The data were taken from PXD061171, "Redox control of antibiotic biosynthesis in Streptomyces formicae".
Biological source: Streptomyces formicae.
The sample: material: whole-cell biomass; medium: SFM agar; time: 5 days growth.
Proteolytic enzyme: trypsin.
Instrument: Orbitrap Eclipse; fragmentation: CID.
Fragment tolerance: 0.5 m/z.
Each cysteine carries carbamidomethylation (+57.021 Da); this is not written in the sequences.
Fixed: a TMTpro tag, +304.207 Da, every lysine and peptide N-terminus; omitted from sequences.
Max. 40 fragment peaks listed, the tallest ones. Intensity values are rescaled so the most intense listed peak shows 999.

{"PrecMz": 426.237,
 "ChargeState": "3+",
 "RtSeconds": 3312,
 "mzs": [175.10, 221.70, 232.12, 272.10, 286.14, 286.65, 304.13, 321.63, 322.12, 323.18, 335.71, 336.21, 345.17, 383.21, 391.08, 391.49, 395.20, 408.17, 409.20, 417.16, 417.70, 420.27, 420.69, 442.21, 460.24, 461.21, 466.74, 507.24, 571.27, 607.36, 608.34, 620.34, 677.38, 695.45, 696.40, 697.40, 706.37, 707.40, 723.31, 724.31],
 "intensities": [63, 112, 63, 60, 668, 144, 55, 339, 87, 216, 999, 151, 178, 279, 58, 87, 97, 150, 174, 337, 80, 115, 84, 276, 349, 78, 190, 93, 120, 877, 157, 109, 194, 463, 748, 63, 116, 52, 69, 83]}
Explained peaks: 175.10 y1 +R; 232.12 y2 +G; 345.17 y3 +L; 460.24 y4 +N[Deamidated]; 607.36 y5 +F; 304.13 y5^2; 706.37 y6 +V; 442.21 b1 +H; 571.27 b2 +E; 286.14 b2^2; 335.71 b3^2 +V; 466.74 b5^2 +FN[Deamidated]; 409.20 b4^2 or y7-H2O^2; 420.27 prec-H2O^3; 461.21 y4 13C; 608.34 y5 13C; 707.40 y6 13C
Candidate: HEVFN[Deamidated]LGR
Match confidence: very strong
PTMs: deamidation on N5
Molecular formula: C51[13C]7H90N14[15N]2O16
Calculated mass: 1275.6896 Da
Matched intensity: 52%
Cleavages seen: 7 of 7
Protein: UDP-glucose 4-epimerase (KY5_0697c, A0A291Q2J6)
Protein positions: 241-248
Protein's organism: Streptomyces formicae
Observed mass: 1275.689 Da
Order not shown by the fragments: none